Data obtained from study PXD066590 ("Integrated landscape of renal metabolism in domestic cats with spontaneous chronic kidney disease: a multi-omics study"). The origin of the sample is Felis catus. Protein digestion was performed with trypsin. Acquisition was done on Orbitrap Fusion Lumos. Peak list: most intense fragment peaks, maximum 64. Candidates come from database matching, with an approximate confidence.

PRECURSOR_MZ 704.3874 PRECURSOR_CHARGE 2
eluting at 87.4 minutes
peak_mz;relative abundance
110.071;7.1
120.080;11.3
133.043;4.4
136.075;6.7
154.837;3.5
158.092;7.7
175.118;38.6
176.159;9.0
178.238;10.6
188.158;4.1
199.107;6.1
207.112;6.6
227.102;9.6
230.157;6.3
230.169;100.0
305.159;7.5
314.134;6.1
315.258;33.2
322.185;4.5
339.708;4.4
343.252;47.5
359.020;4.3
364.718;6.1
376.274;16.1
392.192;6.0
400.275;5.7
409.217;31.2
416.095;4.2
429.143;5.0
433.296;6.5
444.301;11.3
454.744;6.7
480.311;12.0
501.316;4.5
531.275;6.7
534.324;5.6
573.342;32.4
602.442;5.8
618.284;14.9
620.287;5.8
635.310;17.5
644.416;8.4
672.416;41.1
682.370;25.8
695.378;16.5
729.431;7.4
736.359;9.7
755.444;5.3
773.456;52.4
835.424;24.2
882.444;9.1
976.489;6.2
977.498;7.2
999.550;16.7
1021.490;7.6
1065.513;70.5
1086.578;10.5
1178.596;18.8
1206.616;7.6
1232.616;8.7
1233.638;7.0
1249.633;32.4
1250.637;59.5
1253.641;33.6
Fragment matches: {"imm(F)": 120.080, "y(1)-NH3": 158.092, "y(1)": 175.118, "int. TP": 199.107, "int. PE": 227.102, "tag ion": 230.169, "y(2)-NH3": 305.159, "int. PES": 314.134, "a(1)": 315.258, "y(2)": 322.185, "b(1)": 343.252, "y(3)-NH3": 392.192, "y(3)": 409.217, "b(2)": 444.301, "b(3)": 573.342, "y(5)-NH3": 618.284, "y(5)": 635.310, "precursor-H2O(2+)": 695.378, "y(6)": 736.359, "b(5)-H2O": 755.444, "b(5)": 773.456, "y(7)": 835.424, "b(7)": 999.550, "y(9)": 1065.513, "b(8)": 1086.578, "b(9)": 1233.638}
Proposed peptides:
1. [TMT6plex]-ITEVTPESFR (prob. 0.99)
Calculated monoisotopic mass: 1406.7608 Da; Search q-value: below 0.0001; From protein: Collagen type XII alpha 1 chain (COL12A1, A0ABI7XGY5); Protein's organism: Felis catus; Observed mass: 1406.760 Da